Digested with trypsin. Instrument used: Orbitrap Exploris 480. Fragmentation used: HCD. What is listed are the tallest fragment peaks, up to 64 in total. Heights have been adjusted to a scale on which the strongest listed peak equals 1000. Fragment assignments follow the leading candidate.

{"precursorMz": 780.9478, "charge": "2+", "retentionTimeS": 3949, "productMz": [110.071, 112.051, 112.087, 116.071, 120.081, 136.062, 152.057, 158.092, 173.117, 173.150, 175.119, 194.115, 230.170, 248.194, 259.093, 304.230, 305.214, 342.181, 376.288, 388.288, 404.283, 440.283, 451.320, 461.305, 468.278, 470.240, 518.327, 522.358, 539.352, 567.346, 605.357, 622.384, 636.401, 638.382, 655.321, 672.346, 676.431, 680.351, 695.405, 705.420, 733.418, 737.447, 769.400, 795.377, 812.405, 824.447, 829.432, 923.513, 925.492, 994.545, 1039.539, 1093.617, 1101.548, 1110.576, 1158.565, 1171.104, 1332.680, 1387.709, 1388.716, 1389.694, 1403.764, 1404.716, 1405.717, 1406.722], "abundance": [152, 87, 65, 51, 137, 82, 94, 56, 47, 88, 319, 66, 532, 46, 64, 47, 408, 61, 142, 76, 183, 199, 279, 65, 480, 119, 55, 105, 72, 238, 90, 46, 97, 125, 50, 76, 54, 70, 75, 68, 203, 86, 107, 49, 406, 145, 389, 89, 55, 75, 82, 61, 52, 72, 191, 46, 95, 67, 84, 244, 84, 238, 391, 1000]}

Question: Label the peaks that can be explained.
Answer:
b1	468.278
whole tag	305.214
y1	451.320
b2	567.346
a1	440.283
b5	824.447
b3	638.382
y2	522.358
y3	636.401
y6	923.513
y4	737.447
b7	1039.539
b4	695.405
y7	994.545
a2	539.352
b8	1110.576
y8	1093.617
b6	925.492

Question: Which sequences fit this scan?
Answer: [TMTpro]-YVAGETNAK[TMTpro] 99%

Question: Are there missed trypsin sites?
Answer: Zero missed sites.

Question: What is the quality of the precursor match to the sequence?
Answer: Calculation gives m/z 780.9475, hence an error of +0.4 ppm.

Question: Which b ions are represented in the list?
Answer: b1, b2, b3, b4, b5, b6, b7 and b8.